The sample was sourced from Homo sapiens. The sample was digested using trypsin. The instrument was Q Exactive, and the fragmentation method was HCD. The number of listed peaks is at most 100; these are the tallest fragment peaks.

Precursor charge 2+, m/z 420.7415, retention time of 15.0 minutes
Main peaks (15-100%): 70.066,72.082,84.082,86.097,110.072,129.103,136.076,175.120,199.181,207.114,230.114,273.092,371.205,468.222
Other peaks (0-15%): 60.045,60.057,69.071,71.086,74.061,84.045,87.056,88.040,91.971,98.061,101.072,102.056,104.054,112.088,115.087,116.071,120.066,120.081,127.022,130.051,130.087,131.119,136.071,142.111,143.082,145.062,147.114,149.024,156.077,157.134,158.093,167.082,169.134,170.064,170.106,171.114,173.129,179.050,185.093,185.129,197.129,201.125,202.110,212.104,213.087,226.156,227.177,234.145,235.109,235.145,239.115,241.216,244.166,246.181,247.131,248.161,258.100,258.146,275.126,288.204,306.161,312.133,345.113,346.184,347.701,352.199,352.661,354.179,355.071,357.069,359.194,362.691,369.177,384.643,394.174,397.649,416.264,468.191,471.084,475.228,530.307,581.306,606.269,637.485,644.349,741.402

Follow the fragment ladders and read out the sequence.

The precursor sits at m/z 420.7415 with charge 2+, so the neutral mass is 839.468 Da.

We read the y series from the C-terminus, starting from water plus a proton (19.018):
y1 175.120: +156.102 = R
y2 288.204: +113.084 = L/I
y3 416.264: +128.060 = Q
y4 530.307: +114.043 = N
y5 644.349: +114.042 = N
y6 741.402: +97.053 = P
Step from the last y ion to MH+: 99.07 = V

VPNNQLR is the matched peptide, and its calculated mass is 839.461 Da. Note that the steps do not separate L from I.

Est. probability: 0.99
Identified fragments: 175.12 -> y1; 288.20 -> y2; 416.26 -> y3; 530.31 -> y4; 644.35 -> y5; 741.40 -> y6; 371.21 -> y6++; 197.13 -> b2; 158.09 -> y1-NH3; 362.69 -> y6-NH3++; 169.13 -> a2; 70.07 -> imm P; 72.08 -> imm V; 84.05 -> imm Q-NH3; 86.10 -> imm L/I; 87.06 -> imm N; 101.07 -> imm Q; 112.09 -> imm R-NH3